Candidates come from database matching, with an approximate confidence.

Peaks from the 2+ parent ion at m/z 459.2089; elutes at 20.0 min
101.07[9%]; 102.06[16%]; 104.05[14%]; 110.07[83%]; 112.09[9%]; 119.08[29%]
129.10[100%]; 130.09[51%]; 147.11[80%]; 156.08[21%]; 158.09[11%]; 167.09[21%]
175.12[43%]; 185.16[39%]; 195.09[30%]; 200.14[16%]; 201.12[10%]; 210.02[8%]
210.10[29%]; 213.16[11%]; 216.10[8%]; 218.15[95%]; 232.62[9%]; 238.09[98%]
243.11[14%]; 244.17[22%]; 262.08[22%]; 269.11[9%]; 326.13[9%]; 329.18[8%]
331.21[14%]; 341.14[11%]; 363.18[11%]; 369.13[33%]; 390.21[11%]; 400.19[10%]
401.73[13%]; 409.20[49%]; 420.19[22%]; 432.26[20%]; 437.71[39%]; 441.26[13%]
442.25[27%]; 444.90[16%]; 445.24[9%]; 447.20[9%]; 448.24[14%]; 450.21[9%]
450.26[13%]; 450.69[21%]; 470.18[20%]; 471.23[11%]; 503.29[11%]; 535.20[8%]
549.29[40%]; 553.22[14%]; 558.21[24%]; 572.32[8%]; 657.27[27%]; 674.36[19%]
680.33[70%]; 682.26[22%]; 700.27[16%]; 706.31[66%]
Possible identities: {"[Carbamyl]-GHMTTEAK": "99%"}
Theoretical neutral mass: 916.4073 Da; Mass error: -4.4 ppm; Explained intensity: 57%; From protein: Cell division cycle 5-like protein (CDC5L, Q99459); Residues: 701-708; Organism: Homo sapiens; Observed mass: 916.403 Da; Residues whose order the peaks leave open: T5-E6
Assigned peaks:
| m/z | ion |
|---|---|
| 102.06 | imm(E) |
| 104.05 | imm(M) |
| 110.07 | imm(H) |
| 129.10 | y1-H2O |
| 130.09 | y1-NH3 |
| 147.11 | y1 |
| 200.14 | y2-H2O |
| 201.12 | y2-NH3 |
| 210.10 | a2 |
| 218.15 | y2 |
| 238.09 | b2 |
| 269.11 | HM internal |
| 329.18 | y3-H2O |
| 341.14 | a3 |
| 369.13 | b3 |
| 400.19 | y7-H2O 2+ |
| 409.20 | y7 2+ |
| 448.24 | y4 |
| 450.21 | precursor-H2O 2+ |
| 450.69 | precursor-NH3 2+ |
| 470.18 | b4 |
| 549.29 | y5 |
| 553.22 | b5-H2O |
| 680.33 | y6 |
| 682.26 | b6-H2O |
| 700.27 | b6 |

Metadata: organism=Homo sapiens. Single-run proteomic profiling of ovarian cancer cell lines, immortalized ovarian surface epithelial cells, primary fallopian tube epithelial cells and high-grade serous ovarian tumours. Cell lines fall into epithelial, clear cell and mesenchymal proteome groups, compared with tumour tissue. The sample: material: cell line; strain: 59M. Digestion of the proteins employed trypsin. The fragmentation method was HCD.